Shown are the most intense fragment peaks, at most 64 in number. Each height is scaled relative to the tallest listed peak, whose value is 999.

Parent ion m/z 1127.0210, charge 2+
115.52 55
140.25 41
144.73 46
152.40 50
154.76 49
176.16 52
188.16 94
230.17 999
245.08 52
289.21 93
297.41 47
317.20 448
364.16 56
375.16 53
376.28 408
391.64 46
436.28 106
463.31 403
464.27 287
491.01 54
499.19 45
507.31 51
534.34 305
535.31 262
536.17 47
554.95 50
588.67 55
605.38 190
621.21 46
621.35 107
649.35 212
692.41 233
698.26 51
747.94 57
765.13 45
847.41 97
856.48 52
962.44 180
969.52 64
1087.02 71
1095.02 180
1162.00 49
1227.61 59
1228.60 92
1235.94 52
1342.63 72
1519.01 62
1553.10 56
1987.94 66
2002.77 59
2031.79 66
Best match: [TMT6plex]-SFANM[Oxidation]DDEENYSAASK[TMT6plex]
Estimated probability: 99%
Alternatives: -
PTMs: a TMT 6/10/11-plex tag on the N-terminus, oxidation on M5 and a TMT 6/10/11-plex tag on K16
Mass error: -1.5 ppm
Bond coverage: 12 of 15
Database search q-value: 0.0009
Source protein: Centromere/kinetochore protein zw10 homolog (Zw10, O54692)
Position in protein: 609-624
Order not shown by the fragments: M5-D6, N10-Y11
Ion assignments:
115.52 55 unassigned
140.25 41 unassigned
144.73 46 unassigned
152.40 50 unassigned
154.76 49 unassigned
176.16 52 unassigned
188.16 94 unassigned
230.17 999 tag ion
245.08 52 internal DE
289.21 93 a1+
297.41 47 unassigned
317.20 448 b1+
364.16 56 unassigned
375.16 53 unassigned
376.28 408 y1+
391.64 46 unassigned
436.28 106 a2+
463.31 403 y2+
464.27 287 b2+
491.01 54 unassigned
499.19 45 unassigned
507.31 51 a3+
534.34 305 y3+
535.31 262 b3+
536.17 47 unassigned
554.95 50 unassigned
588.67 55 unassigned
605.38 190 y4+
621.21 46 unassigned
621.35 107 a4+
649.35 212 b4+
692.41 233 y5+
698.26 51 unassigned
747.94 57 unassigned
765.13 45 unassigned
847.41 97 b6-CH4SO+
856.48 52 unassigned
962.44 180 b7-CH4SO+
969.52 64 y7+
1087.02 71 unassigned
1095.02 180 prec-CH4SO++
1162.00 49 unassigned
1227.61 59 y9+
1228.60 92 unassigned
1235.94 52 unassigned
1342.63 72 y10+
1519.01 62 unassigned
1553.10 56 unassigned
1987.94 66 unassigned
2002.77 59 unassigned
2031.79 66 unassigned

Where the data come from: The sample analysed here came from Mus musculus. The digest was prepared with trypsin. Instrument used: Q Exactive. Fragmentation used: HCD.